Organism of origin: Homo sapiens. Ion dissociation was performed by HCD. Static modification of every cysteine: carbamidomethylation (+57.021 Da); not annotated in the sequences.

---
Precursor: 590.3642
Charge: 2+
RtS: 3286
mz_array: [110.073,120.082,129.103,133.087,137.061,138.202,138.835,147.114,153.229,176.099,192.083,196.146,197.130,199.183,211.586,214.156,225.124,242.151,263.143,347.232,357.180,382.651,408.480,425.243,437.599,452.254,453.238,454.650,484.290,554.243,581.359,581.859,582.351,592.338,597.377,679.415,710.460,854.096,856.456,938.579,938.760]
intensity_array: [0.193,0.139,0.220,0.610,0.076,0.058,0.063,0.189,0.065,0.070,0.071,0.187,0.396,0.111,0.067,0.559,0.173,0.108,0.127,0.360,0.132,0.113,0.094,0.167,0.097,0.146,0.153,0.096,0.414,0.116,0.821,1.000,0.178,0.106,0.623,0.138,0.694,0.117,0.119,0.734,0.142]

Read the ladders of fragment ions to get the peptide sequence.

The precursor m/z of 590.3642 at charge 2+ translates to a neutral mass of 1178.714 Da.

Stepping through the y ions from the C-terminus, beginning from water plus a proton (19.018):
y1 147.114: +128.096 = K
y3 347.232: +200.118 = a gap that could be L/I + S, or T + V
y4 484.290: +137.058 = H
y5 597.377: +113.087 = L/I
y6 710.460: +113.083 = L/I
y8 938.579: +228.119 = a gap that could be D + L/I, or E + V
How far from the last y ion to MH+? 241.14 = a gap that could be L/I + Q

b ladder as read from the N-terminus, with a proton (1.007) as the base:
b2 242.151: +241.144 = a gap that could be L/I + Q
b3 357.180: +115.029 = D

Joining the ladders at b 357.180 and y 710.460: 113.09 = L/I

Partial sequence: <gap 241.144>DLLLH<gap 200.118>K. Mass does not tell L from I, so L stands for either.

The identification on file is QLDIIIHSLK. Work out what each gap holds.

241.144: QL, 241.143 by calculation
200.118: SL, 200.116 by calculation
Calculated mass 1178.702 Da; observed 1178.714 Da.

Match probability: 0.99
Peaks accounted for: 147.114 (y1), 347.232 (y3), 484.290 (y4), 597.377 (y5), 710.460 (y6), 938.579 (y8), 242.151 (b2), 357.180 (b3), 129.103 (y1-H2O), 225.124 (b2-NH3), 452.254 (b4-H2O), 453.238 (b4-NH3), 679.415 (b6-NH3), 214.156 (a2), 581.359 (prec-H2O(2+)), 110.073 (immonium H), 581.859 (prec-H2O(2+) isotope)